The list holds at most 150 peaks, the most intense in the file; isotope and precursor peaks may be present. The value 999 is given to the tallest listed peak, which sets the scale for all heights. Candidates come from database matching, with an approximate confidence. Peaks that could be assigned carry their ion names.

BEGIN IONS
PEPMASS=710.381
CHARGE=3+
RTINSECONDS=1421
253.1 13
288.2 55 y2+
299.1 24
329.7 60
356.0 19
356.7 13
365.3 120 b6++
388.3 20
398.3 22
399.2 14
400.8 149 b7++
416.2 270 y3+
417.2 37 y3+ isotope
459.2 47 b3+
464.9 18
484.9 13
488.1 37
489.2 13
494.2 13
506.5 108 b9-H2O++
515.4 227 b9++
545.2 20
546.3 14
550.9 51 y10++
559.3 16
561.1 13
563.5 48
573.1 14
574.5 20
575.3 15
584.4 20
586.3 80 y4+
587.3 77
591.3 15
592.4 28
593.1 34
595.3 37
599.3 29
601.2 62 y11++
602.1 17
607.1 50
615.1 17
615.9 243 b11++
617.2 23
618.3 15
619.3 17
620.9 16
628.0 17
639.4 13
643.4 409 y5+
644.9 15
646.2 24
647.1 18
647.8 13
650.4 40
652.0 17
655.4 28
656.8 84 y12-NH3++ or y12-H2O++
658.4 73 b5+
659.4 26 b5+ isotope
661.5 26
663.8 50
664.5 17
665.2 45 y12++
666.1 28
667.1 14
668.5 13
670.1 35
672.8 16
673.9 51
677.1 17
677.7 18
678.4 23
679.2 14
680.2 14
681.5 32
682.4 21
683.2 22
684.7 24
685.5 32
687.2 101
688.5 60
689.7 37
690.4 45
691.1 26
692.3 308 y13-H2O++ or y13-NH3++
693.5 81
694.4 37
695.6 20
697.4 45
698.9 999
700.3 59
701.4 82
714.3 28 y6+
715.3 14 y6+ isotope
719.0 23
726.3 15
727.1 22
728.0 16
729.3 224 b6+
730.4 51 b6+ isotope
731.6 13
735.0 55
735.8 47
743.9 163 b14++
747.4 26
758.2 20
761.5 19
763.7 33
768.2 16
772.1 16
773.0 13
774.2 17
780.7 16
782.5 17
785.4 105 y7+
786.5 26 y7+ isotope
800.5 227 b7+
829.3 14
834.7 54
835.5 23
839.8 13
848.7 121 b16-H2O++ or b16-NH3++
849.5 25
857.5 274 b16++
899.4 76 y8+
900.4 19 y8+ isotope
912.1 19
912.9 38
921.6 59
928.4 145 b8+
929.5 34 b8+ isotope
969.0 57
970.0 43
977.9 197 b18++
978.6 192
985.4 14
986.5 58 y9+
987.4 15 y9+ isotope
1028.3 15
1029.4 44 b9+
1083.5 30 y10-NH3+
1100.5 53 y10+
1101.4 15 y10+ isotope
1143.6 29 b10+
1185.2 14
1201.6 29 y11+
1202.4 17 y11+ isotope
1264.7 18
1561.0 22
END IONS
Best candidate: [+229.1629]-SAAQAAAQTNSNAAGK[+42.0106]QLR
Estimated probability: 0.99
Chemical formula: C84[13C]4H150N29[15N]O31
Cleavages seen: 15 of 18
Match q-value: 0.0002
Protein: SERPINE1 mRNA-binding protein 1 (SERBP1, Q8NC51)
Location: 53-71
Taxon: Homo sapiens
Observed mass: 2128.121 Da
Order not shown by the fragments: S1-A3, Q4-A5

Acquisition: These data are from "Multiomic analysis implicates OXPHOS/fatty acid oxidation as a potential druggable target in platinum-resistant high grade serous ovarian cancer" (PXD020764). The sample material stems from Homo sapiens. The peptides result from digestion with trypsin. The spectra come from Orbitrap Fusion, and fragmentation was by CID. Fragments were measured at unit resolution, so match them within 0.5 m/z.